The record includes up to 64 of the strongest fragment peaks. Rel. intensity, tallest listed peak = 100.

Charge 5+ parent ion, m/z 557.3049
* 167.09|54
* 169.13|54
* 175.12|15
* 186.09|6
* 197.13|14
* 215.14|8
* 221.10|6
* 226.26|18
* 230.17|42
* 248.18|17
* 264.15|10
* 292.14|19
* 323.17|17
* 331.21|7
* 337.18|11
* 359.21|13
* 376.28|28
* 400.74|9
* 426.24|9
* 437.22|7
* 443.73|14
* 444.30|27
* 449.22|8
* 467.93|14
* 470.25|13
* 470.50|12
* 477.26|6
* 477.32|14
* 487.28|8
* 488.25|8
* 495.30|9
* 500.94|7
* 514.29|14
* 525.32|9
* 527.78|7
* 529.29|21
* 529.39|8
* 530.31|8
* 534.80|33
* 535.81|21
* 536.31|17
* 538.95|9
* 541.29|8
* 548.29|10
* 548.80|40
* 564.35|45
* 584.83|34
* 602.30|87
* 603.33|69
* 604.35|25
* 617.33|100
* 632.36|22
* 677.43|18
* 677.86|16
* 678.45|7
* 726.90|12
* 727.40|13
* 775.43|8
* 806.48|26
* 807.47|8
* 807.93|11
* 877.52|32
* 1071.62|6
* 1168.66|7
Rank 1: (+229.16)-EQDQRPLHPVANPH(+57.02)AEISTK(+229.16), probable, 90%
Modifications: a TMT 6/10/11-plex tag on the N-terminus, carbamidomethylation on H14 and a TMT 6/10/11-plex tag on K20 | Chemical formula: C115[13C]8H198N34[15N]2O37 | Theoretical neutral mass: 2781.4928 Da | Mass error: -1.7 ppm | Matched intensity: 59% | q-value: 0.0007 | Source protein: Cell growth-regulating nucleolar protein (LYAR, Q9NX58) | Protein positions: 149-168 | Observed mass: 2781.488 Da
Fragment ions: 376.28 y1; 477.32 y2; 564.35 y3; 677.43 y4; 806.48 y5; 877.52 y6; 1071.62 y7; 536.31 y7++; 1168.66 y8; 584.83 y8++; 726.90 y11++; 775.43 y12++; 359.21 b1; 487.28 b2; 602.30 b3; 443.73 b5++; 548.80 b7++; 617.33 b8++; 477.26 b10+++; 500.94 b11+++; 807.93 b12++; 538.95 b12+++; 527.78 y7-NH3++; 470.25 b2-NH3; 331.21 a1; 169.13 int PV-CO; 186.09 int AN; 197.13 int PV; 264.15 int PH(+57.02)-CO; 292.14 int PH(+57.02); 495.30 int QRPL; 230.17 whole tag; 727.40 y11++ isotope

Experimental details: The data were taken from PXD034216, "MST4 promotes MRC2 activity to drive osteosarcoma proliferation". Organism of origin: Homo sapiens. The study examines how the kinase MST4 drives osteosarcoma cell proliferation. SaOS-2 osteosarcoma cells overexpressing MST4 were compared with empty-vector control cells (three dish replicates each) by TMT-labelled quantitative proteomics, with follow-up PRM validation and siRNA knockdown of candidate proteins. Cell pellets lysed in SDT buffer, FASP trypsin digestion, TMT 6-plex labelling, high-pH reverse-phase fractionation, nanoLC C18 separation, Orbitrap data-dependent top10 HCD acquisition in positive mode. Sample conditions: strain: SaOS-2; material: osteosarcoma cells; tmt mix: MST4 overexpression and empty vector control, three replicates each. Cleavage enzyme: trypsin. Note that the data were acquired on Orbitrap Fusion with HCD fragmentation.